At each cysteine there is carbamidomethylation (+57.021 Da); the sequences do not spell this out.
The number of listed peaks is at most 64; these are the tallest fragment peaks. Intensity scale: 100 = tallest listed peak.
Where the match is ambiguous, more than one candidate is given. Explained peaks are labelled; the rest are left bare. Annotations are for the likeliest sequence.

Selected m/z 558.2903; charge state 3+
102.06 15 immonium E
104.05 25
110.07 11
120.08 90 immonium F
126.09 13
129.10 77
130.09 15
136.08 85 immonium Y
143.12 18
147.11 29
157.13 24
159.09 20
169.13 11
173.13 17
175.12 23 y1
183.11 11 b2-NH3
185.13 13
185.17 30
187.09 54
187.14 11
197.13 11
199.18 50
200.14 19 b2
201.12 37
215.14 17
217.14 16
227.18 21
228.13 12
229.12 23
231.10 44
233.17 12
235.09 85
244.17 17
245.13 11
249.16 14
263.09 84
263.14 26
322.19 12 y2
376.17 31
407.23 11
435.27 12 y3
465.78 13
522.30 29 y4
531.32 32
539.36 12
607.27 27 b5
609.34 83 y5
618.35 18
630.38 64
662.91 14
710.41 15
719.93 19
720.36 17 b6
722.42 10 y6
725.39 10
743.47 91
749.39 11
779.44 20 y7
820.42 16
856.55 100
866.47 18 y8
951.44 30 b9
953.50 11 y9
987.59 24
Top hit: KAYDEISSGLSSIFR - 0.99
Monoisotopic mass: 1671.8468 Da
Mass error: +1.4 ppm
Share of listed intensity explained: 28%
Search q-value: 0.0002
Neutral mass: 1671.849 Da
Residues whose order the peaks leave open: K1-A2, Y3-E5

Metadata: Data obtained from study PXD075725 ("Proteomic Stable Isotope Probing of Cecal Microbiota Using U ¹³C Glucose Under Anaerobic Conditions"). Sample details: organism: mouse cecal microbiota; treatment: 100% U-13C glucose labelling; medium: deoxygenated M9 medium with 0.3 g/L sodium thioglycolate; setting: anaerobic incubation. Digest: trypsin. Peptides were fragmented with HCD and the spectra were recorded on Orbitrap Fusion Lumos.